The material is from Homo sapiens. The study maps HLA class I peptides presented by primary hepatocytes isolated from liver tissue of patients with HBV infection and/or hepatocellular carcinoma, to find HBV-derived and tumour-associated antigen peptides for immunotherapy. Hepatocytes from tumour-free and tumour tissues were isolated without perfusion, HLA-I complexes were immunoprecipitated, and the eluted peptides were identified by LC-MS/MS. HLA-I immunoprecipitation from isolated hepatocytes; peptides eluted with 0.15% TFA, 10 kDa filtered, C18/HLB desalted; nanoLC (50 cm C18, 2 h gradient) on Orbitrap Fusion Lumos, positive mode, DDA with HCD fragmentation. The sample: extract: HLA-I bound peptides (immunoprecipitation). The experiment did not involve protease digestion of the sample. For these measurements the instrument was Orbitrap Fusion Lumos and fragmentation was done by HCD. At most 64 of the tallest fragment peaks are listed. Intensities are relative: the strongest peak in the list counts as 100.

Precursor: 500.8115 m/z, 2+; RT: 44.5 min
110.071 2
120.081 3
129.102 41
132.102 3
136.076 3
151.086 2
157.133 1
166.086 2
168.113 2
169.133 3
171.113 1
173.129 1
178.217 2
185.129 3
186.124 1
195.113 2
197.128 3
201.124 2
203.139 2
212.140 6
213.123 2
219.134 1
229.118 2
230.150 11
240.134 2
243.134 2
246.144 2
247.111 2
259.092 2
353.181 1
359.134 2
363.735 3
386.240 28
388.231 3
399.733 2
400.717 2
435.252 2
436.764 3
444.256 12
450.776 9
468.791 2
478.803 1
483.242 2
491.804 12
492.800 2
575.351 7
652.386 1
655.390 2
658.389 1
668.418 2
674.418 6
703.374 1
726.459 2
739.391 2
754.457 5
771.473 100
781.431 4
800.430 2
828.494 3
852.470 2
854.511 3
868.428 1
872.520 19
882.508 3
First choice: KTPVSRLSL
Assignment confidence: 0.99
PTMs: none
Chemical formula: C44H81N13O13
Calculated monoisotopic mass: 999.6077 Da
Error: +0.8 ppm
Cleavages seen: 6 of 8
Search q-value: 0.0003
Protein: Nuclear receptor subfamily 4 group A member 2 (NR4A2, P43354)
Protein positions: 167-175
Organism: Homo sapiens
Residues the ladder does not order: S5-L7
What each peak is: {"132.102": "y1+", "219.134": "y2+", "575.351": "y5+", "674.418": "y6+", "771.473": "y7+", "386.240": "y7++", "872.520": "y8+", "436.764": "y8++", "230.150": "b2+", "201.124": "y2-H2O+", "854.511": "y8-H2O+", "212.140": "b2-H2O+", "213.123": "b2-NH3+", "491.804": "precursor-H2O++", "169.133": "PV-CO internal", "197.128": "PV internal", "444.256": "SRLS internal"}